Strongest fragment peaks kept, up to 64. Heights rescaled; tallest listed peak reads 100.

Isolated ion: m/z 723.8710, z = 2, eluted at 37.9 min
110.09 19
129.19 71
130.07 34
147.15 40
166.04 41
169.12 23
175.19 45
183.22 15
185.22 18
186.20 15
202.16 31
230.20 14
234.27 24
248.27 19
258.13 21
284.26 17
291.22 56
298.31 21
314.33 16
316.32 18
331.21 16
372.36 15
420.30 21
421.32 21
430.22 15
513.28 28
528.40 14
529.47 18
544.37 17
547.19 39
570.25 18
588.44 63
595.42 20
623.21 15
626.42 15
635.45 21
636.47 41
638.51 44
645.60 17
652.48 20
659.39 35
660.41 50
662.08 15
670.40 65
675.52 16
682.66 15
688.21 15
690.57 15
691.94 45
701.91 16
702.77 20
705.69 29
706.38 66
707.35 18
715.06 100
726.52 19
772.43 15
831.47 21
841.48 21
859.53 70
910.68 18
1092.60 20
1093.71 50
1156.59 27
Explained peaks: 234.27 [y2], 291.22 [y3], 420.30 [y4], 588.44 [y6], 675.52 [y7], 175.19 [b1], 331.21 [b2], 659.39 [b5], 772.43 [b6], 859.53 [b7], 1156.59 [b10], 129.19 [y1-H2O], 841.48 [b7-H2O], 147.15 [y1 or a1], 715.06 [parent-H2O 2+]
Rank 1: (carb)-MRLNTLSPAEGSK
P(correct): 0.65
Alternatives: something else 0.35
Precursor neutral mass: 1445.727 Da

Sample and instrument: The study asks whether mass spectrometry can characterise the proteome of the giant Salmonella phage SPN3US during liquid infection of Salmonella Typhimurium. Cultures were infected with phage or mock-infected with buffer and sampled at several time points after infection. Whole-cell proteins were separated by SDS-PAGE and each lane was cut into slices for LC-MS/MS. Sample details: organism: Salmonella enterica serovar Typhimurium; material: cells; medium: M9CA medium with glucose. Proteins were proteolysed with trypsin. MS used: Orbitrap Fusion Lumos. Fragment masses are of low resolution, good to about 0.5 m/z.